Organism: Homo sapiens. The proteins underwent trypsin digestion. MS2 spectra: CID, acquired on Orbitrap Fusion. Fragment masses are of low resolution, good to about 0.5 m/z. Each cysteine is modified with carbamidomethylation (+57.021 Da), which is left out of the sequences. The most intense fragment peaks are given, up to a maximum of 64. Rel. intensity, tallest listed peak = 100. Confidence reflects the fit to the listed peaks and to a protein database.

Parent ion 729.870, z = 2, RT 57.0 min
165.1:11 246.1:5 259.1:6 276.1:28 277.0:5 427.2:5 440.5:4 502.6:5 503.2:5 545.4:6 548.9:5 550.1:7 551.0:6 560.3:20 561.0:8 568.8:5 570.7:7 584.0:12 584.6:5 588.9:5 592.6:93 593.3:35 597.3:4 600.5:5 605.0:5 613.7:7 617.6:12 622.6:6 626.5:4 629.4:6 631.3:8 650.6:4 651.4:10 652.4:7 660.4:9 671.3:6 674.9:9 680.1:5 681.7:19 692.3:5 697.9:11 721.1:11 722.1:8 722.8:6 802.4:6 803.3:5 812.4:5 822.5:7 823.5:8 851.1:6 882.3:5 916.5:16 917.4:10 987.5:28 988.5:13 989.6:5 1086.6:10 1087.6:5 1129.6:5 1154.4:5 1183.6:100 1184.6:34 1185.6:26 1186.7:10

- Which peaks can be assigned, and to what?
  y5	545.4
y6 +D	660.4
y8 +AA	802.4
y9 +N	916.5
y10 +A	987.5
y11 +V	1086.6
y12 +P	1183.6
y12 2+	592.6
b2 +FQ	276.1
b12	1185.6
b2-NH3	259.1
a6	629.4
prec-H2O 2+	721.1
y9 13C	917.4
y10 13C	988.5
y11 13C	1087.6
y12 13C	1184.6
b12 13C	1186.7

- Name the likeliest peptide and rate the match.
  FQPVANAADAEAVR
Probability: 99%

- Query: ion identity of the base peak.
  That's y12 at m/z 1183.6, in other words the last 12 residues (PVANAADAEAVR), charge 1+.

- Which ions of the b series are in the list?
  b2 and b12.